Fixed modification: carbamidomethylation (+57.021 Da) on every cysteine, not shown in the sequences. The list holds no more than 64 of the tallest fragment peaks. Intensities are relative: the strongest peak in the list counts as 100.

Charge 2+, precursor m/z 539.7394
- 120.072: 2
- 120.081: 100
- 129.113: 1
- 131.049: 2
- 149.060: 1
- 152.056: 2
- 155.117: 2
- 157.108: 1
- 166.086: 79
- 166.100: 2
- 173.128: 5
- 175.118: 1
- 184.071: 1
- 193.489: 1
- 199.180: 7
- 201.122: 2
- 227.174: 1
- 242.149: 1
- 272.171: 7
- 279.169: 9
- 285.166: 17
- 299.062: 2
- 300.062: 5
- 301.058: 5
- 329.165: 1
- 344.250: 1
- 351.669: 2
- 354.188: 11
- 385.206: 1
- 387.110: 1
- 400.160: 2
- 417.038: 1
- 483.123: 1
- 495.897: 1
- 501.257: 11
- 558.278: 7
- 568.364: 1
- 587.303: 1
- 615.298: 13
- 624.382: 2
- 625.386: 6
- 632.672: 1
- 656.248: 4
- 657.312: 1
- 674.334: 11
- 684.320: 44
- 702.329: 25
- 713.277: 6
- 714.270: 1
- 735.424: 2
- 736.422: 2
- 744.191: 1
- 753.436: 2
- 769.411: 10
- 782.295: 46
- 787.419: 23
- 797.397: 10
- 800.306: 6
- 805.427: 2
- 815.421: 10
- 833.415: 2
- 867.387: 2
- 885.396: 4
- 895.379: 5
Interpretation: RQS[+79.9663]FGGSLF - near certain
PTMs: phosphorylation on S3; Monoisotopic mass: 1077.4645 Da; Share of listed intensity explained: 66%; Bonds covered: 5 of 8; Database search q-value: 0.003; Source protein: AT-rich interactive domain-containing protein 3A (Arid3a, Q62431); Protein positions: 356-364; Termini: one end was not made by the enzyme; Residues the ladder does not order: R1-Q2, S3-G5
Ion assignments: 120.081 [imm. F], 166.086 [y1], 782.295 [b7-H2O], 702.329 [b7-H3PO4], 285.166 [b2], 615.298 [b6-H3PO4], 354.188 [b3-H3PO4], 501.257 [b4-H3PO4], 815.421 [b8-H3PO4], 279.169 [y2], 558.278 [b5-H3PO4], 713.277 [b6], 800.306 [b7], 895.379 [b8-H2O], 173.128 [SL-CO internal], 656.248 [b5], 201.122 [SL internal], 351.669 [b7-H3PO4^2+], 129.113 [a1]

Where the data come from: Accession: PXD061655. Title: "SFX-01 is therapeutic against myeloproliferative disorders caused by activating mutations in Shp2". The material is from Mus musculus. The sample: material: CD11b+ myeloid bone marrow cells; genotype: Ptpn11 D61G heterozygous; time: 2 h; medium: serum-free medium; extract: TiO2-enriched phosphopeptides. The digesting enzyme was trypsin. Mass spectrometer used: Q Exactive.